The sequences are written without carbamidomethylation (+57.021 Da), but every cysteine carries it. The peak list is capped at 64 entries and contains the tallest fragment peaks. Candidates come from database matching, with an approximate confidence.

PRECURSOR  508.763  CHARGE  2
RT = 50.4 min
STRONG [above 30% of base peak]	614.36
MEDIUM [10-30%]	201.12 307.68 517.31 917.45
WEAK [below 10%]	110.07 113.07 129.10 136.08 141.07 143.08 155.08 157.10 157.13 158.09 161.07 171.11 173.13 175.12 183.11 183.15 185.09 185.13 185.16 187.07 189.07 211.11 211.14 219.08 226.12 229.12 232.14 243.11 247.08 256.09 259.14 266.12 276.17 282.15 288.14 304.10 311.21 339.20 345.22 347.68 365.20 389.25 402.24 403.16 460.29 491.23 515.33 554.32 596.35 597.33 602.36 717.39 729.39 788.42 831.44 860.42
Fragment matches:
175.12,y1
276.17,y2
389.25,y3
460.29,y4
517.31,y5
614.36,y6
307.68,y6++
729.39,y7
365.20,y7++
917.45,y9
157.10,b2
288.14,b3
403.16,b4
158.09,y1-NH3
259.14,y2-NH3
596.35,y6-H2O
597.33,y6-NH3
129.10,a2
155.08,internal-PG
157.13,internal-AL-CO
161.07,internal-GM-CO
185.13,internal-AL
189.07,internal-GM
219.08,internal-MD-CO
226.12,internal-PGA
247.08,internal-MD
304.10,internal-GMD
339.20,internal-PGAL
Best hit: VGMDPGALTR, 0.99
Modifications: none; Elemental formula: C42H73N13O14S; Cleavages seen: 9 of 9; Residues whose order the peaks leave open: none
Probably mixed in: EVADSLGLGR, charge 2, m/z 508.77; its peaks: b2 229.12, y2 232.14, y3 345.22, y4 402.24, y5 515.33, y6 602.36, y7 717.39, y8 788.42

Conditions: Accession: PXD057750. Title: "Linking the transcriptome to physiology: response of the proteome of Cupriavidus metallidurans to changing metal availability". The sample analysed here came from Cupriavidus metallidurans CH34. Sample details: medium: Tris-buffered mineral salt medium with sodium gluconate. Digestion was done with trypsin. How were the spectra acquired? On Orbitrap Exploris 480, using HCD.